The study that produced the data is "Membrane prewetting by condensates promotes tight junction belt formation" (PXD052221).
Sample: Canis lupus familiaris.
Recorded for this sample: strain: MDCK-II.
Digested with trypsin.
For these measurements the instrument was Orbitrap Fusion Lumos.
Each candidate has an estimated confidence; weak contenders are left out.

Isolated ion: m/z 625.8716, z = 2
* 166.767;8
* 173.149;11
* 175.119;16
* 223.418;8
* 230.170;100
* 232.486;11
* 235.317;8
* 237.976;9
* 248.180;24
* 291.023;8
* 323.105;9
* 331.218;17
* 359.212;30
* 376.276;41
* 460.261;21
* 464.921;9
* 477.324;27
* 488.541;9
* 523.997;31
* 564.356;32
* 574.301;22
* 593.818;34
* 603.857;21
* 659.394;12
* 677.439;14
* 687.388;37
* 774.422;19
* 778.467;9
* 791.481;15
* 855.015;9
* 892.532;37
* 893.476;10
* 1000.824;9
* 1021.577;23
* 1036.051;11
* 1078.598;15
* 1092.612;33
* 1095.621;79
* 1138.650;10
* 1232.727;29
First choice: (+229.16)-ETNLSTK(+229.16) (0.99)
Elemental formula: C48[13C]8H97N11[15N]2O18
Explained intensity: 48%
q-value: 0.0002
Species: Canis lupus
Order not fixed by the main ion series: none
Fragment annotation: {"tag ion": 230.170, "a1": 331.218, "b1": 359.212, "y1": 376.276, "b2": 460.261, "y2": 477.324, "y3": 564.356, "b3": 574.301, "a4": 659.394, "y4": 677.439, "b4": 687.388, "b5": 774.422, "y5": 791.481, "y6": 892.532}